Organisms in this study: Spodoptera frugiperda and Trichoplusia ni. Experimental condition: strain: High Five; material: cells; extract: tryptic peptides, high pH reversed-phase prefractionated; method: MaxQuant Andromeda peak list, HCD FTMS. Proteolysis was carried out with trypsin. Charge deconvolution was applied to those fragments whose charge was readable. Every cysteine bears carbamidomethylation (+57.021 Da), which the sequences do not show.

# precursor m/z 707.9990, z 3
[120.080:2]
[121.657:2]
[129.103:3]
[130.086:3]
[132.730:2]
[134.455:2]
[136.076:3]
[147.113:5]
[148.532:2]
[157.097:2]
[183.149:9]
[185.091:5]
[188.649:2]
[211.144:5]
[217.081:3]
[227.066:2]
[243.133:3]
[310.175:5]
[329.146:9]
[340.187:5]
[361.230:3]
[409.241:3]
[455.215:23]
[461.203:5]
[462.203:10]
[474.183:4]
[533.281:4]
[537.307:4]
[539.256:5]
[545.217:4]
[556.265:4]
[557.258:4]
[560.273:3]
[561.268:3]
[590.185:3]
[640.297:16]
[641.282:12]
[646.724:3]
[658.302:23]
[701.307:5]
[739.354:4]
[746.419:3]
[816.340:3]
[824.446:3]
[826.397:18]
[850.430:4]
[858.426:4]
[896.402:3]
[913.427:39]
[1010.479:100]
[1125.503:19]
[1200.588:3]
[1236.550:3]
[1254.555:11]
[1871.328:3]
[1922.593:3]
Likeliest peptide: QAEIDTPLEDPSSSDQVYK [very high]
Modified residues: none
Molecular formula: C90H140N22O37
Intensity explained: 81%
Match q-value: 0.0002
Annotated peaks: 1010.479 y9, 913.427 y8, 658.302 b6, 455.215 internal PLED, 1125.503 y10, 826.397 y7, 640.297 b6-18, 641.282 b6-17, 1254.555 y11, 329.146 b3, 183.149 internal PL-28, 185.091 internal PS, 340.187 internal PLE, 539.256 b5-18, 211.144 internal PL, 147.113 y1, 310.175 y2, 739.354 y6, 537.307 y4, 474.183 internal PSSSD, 850.430 b8-18, 557.258 b5, 1236.550 y11-18, 896.402 y8-17, 130.086 y1-17, 129.103 y1-18, 217.081 internal DT, 136.076 imm. Y, 409.241 y3, 243.133 internal EI, 157.097 internal PS-28